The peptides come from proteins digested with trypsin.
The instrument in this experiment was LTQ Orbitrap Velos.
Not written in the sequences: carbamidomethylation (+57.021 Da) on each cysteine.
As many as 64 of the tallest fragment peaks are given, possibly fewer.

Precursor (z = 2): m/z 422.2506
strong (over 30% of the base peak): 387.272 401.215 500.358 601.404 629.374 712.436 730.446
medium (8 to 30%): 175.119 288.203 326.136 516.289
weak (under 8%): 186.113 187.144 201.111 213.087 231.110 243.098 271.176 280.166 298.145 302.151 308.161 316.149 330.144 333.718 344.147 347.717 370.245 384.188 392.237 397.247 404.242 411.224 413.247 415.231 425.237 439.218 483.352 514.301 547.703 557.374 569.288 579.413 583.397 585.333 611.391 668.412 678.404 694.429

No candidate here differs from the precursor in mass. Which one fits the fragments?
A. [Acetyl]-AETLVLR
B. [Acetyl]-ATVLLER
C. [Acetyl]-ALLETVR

[Acetyl]-AETLVLR, candidate A. Matched b and y ions per candidate: 8 for A, 2 for B and 2 for C.

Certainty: confident, 99%
Assigned peaks: 601.404 y5; 500.358 y4; 387.272 y3; 730.446 y6; 712.436 y6-H2O; 288.203 y2; 326.136 b3-H2O; 175.119 y1; 243.098 b2; 344.147 b3; 413.247 p-H2O 2+; 439.218 b4-H2O; 583.397 y5-H2O; 271.176 y2-NH3; 370.245 y3-NH3; 316.149 a3